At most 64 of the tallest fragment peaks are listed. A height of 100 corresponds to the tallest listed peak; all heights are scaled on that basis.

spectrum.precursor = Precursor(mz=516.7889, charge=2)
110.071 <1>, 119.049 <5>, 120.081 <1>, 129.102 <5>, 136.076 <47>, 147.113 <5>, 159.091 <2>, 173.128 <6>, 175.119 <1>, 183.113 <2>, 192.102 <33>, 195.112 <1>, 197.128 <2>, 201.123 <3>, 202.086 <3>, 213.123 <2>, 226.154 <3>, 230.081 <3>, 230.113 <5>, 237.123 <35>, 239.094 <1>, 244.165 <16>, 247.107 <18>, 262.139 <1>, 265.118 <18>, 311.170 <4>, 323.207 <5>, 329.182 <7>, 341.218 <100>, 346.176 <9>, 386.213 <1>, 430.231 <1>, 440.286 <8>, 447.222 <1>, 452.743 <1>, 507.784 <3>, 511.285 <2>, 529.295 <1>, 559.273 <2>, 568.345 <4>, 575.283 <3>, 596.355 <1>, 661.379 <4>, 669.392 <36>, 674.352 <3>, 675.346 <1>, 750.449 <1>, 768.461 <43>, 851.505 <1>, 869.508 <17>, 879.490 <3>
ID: YTVTQVPPK (confidence 0.99)
Mods: none
Calculated mass: 1031.5651 Da
Backbone bonds with an ion: 8 of 8
Protein match: BTB/POZ domain-containing protein KCTD17 (KCTD17, Q8N5Z5)
Protein positions: 126-134
Labelled peaks:
- 147.113: y1
- 244.165: y2
- 341.218: y3
- 440.286: y4
- 568.345: y5
- 669.392: y6
- 768.461: y7
- 869.508: y8
- 265.118: b2
- 129.102: y1-H2O
- 226.154: y2-H2O
- 323.207: y3-H2O
- 750.449: y7-H2O
- 851.505: y8-H2O
- 247.107: b2-H2O
- 346.176: b3-H2O
- 447.222: b4-H2O
- 575.283: b5-H2O
- 674.352: b6-H2O
- 237.123: a2
- 507.784: p-H2O²⁺
- 173.128: internal TV-CO
- 183.113: internal TV-H2O
- 195.112: internal PP
- 197.128: internal VP
- 201.123: internal TV
- 230.113: internal TQ
- 311.170: internal VTQ-H2O
- 329.182: internal VTQ
- 430.231: internal TVTQ
- 136.076: Imm-Y

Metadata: Species of origin: Homo sapiens. Fragmented by HCD.